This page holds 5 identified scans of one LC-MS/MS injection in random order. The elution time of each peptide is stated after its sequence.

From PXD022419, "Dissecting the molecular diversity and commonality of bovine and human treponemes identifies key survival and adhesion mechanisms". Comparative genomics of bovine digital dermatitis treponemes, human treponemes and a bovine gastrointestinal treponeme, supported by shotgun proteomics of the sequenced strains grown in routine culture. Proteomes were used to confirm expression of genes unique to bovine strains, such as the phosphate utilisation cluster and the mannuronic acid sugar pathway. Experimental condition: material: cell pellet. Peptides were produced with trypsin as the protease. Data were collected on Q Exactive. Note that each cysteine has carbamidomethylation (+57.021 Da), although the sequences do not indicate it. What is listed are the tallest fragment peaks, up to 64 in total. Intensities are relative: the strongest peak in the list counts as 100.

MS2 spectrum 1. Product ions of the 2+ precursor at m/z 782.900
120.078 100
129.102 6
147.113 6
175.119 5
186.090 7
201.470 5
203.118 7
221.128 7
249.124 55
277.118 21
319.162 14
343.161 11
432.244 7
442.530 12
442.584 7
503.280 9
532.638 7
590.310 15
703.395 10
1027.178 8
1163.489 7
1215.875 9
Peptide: FEGSVDNLLSAIGDK
How sure: 0.99
Also possible: -
Annotation: y1 (147.113) | y3 (319.162) | y4 (432.244) | y5 (503.280) | y6 (590.310) | y7 (703.395) | b2 (277.118) | y1-H2O (129.102) | a2 (249.124) | internal DNL (343.161) | immonium F (120.078)
Eluted at 67.0 min

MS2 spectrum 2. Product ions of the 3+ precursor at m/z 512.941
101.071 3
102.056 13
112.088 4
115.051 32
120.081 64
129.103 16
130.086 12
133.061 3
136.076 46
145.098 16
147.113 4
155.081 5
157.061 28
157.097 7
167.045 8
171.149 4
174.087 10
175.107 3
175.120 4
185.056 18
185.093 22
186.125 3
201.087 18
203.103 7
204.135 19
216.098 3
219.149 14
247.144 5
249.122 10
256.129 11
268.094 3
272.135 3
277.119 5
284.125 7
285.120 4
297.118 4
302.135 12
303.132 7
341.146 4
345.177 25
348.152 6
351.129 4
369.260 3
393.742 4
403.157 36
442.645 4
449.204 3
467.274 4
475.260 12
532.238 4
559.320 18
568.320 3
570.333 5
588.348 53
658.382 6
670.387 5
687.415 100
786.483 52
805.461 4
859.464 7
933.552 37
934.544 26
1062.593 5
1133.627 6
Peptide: SNTTAEFVVIRDGK
How sure: 0.99
Also possible: -
Annotation: y1 (147.113) | y2 (204.135) | y4 (475.260) | y5 (588.348) | y6 (687.415) | y7 (786.483) | y7^2 (393.742) | y8 (933.552) | y8^2 (467.274) | y9 (1062.593) | y10 (1133.627) | b3 (303.132) | y1-H2O (129.103) | y1-NH3 (130.086) | y2-H2O (186.125) | y3-NH3 (302.135) | y5-H2O (570.333) | y6-NH3 (670.387) | b2-NH3 (185.056) | b3-H2O (285.120) | a2 (174.087) | internal TT-CO (175.107) | internal TT-H2O (185.093) | internal AE (201.087) | internal TT (203.103) | internal NT (216.098) | internal FV-CO (219.149) | internal FV (247.144) | internal EF-CO (249.122) | internal RD (272.135) | internal EF (277.119) | internal AEF (348.152) | internal VIR (369.260) | internal TAEF (449.204) | immonium E (102.056) | immonium R-NH3 (112.088) | immonium F (120.081)
Eluted at 39.6 min

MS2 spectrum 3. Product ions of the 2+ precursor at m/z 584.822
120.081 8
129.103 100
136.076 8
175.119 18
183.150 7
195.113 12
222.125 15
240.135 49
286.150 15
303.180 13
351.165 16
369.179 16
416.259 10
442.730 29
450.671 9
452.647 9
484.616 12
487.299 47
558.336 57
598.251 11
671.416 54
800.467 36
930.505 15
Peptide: [-17.0265]-QKEELAALQR
How sure: 0.99
Also possible: -
Annotation: y1 (175.119) | y2 (303.180) | y3 (416.259) | y4 (487.299) | y5 (558.336) | y6 (671.416) | y7 (800.467) | b2 (240.135) | b3 (369.179) | y2-NH3 (286.150) | b2-H2O (222.125) | b3-H2O (351.165)
Eluted at 41.4 min

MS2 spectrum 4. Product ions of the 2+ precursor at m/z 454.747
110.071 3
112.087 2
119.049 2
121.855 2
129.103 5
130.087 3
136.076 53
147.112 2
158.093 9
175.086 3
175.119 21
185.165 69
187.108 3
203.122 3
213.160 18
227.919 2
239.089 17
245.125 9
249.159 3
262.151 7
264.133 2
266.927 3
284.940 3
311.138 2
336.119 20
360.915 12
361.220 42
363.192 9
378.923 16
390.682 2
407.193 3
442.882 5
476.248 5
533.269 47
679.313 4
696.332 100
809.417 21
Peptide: VLYGDVSR
How sure: 0.99
Also possible: -
Annotation: y1 (175.119) | y2 (262.151) | y3 (361.220) | y4 (476.248) | y5 (533.269) | y6 (696.332) | y7 (809.417) | b2 (213.160) | y1-NH3 (158.093) | y2-NH3 (245.125) | a2 (185.165) | internal VS (187.108) | internal YGD (336.119) | immonium R-NH3 (112.087) | immonium Y (136.076)
Eluted at 31.5 min

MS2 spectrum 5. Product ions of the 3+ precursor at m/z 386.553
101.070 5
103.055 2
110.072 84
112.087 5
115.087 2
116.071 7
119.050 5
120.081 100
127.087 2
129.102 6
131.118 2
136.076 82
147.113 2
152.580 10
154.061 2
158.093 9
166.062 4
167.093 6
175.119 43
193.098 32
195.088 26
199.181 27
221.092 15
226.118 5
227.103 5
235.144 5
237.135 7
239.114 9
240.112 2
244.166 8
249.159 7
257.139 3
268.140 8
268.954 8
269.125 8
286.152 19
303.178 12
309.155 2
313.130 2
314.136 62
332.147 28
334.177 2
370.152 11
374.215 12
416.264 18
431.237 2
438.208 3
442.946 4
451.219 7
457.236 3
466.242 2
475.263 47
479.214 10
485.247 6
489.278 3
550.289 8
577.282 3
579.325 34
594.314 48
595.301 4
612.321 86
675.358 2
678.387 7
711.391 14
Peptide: LLGYVHTAQR
How sure: 0.99
Also possible: -
Annotation: y1 (175.119) | y2 (303.178) | y3 (374.215) | y4 (475.263) | y5 (612.321) | y6 (711.391) | y8^2 (466.242) | y1-NH3 (158.093) | y2-NH3 (286.152) | y5-H2O (594.314) | y5-NH3 (595.301) | y8-H2O^2 (457.236) | a2 (199.181) | precursor^2 (579.325) | internal GY-CO (193.098) | internal GY (221.092) | internal VH (237.135) | internal HT (239.114) | internal LGY (334.177) | internal HTAQ (438.208) | immonium Q (101.070) | immonium H (110.072) | immonium R-NH3 (112.087) | immonium Y (136.076)
Eluted at 31.4 min